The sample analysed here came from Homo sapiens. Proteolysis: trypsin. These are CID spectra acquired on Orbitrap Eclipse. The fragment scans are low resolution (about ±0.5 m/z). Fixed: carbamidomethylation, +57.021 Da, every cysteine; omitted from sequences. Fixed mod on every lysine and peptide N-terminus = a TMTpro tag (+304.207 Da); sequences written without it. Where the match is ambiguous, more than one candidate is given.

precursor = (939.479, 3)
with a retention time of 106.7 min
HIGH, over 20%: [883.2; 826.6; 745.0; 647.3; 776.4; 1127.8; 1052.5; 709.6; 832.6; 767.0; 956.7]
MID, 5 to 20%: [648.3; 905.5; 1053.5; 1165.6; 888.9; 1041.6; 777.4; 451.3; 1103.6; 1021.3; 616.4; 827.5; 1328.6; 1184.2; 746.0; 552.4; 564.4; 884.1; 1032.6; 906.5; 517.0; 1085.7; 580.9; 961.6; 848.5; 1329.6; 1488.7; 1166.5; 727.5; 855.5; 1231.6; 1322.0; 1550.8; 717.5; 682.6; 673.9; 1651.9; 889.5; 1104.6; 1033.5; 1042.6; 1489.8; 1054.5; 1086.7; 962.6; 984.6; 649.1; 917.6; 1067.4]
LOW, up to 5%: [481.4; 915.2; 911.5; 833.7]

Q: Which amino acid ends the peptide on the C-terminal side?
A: That is arginine (R).

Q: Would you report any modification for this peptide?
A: Negative.

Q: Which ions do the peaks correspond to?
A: b7++ (481.4), b8++ (517.0), b9++ (552.4), b10++ (580.9), b11++ (616.4), y5 (647.3), y5 iso1 (648.3), b12++ (673.9), b13++ (709.6), b4-NH3 (717.5), b14++ (745.0), y6 (776.4), y6 iso1 (777.4), b15++ (826.6), b6 (848.5), b16++ (883.2), y7 (905.5), y7 iso1 (906.5), b17++ (956.7), b7 (961.6), b7 iso1 (962.6), b18++ (1021.3), b8 (1032.6), b8 iso1 (1033.5), y8 (1052.5), y8 iso1 (1053.5), b19++ or b9-H2O (1085.7), b9 (1103.6), b9 iso1 (1104.6), y9 (1165.6), y9 iso1 (1166.5), b11 (1231.6), y10 (1328.6), y10 iso1 (1329.6), b14 (1488.7), b14 iso1 (1489.8), b15 (1651.9)

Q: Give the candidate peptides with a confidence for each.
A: {"LANMGGLAAGADAAYIFEEPFDIR": "confident, 99%"}